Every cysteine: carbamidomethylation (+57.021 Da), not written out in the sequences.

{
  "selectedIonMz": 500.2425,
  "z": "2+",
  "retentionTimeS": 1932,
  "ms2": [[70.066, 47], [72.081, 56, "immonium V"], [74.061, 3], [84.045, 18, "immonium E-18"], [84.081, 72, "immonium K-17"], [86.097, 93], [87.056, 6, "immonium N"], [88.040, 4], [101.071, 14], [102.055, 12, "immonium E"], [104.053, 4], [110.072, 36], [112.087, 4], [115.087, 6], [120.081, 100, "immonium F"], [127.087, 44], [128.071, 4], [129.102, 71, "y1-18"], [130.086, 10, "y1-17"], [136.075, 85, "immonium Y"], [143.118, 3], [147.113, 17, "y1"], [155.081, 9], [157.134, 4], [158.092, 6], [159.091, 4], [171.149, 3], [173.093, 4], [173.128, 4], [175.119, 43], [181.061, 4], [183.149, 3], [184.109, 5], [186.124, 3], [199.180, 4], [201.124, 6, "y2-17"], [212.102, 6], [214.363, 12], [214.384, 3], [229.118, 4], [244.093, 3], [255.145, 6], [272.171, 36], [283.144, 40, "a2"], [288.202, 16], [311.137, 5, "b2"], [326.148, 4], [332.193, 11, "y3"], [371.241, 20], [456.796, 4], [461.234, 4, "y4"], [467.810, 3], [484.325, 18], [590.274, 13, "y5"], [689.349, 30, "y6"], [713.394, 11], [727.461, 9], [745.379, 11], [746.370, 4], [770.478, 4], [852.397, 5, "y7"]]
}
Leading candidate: FYVEENAK
Assignment confidence: 99%
Chemical formula: C46H66N10O15
Calculated mass: 998.4709 Da
Matched intensity: 51%
Organism: Dreissena polymorpha

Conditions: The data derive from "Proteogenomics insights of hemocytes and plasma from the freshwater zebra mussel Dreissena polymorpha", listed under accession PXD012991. Taxonomy: Dreissena polymorpha. The protease here was trypsin. Measurements were performed with Q Exactive as the instrument.